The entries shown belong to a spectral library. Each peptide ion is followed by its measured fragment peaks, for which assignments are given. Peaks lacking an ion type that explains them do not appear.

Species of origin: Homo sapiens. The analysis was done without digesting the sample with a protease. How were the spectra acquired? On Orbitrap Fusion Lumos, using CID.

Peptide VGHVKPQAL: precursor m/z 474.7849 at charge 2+
-----
203.139 <3%> y2,
209.139 <1%> internal HV-CO,
226.118 <2%> internal PQ,
237.135 <3%> internal HV,
276.145 <4%> b3-H2O,
294.156 <17%> b3,
297.155 <1%> internal PQA,
365.205 <7%> b7-NH3++,
365.229 <5%> a4,
388.226 <5%> y7-NH3++,
393.224 <18%> b4,
396.739 <100%> y7++,
400.231 <1%> b8-H2O++,
400.724 <13%> b8-NH3++,
409.237 <28%> b8++,
411.224 <1%> y4-NH3,
416.739 <2%> y8-NH3++,
425.250 <22%> y8++,
428.250 <11%> y4,
521.320 <4%> b5,
556.345 <21%> y5,
655.414 <27%> y6,
746.431 <7%> b7,
817.471 <3%> b8
-----
Conf.: high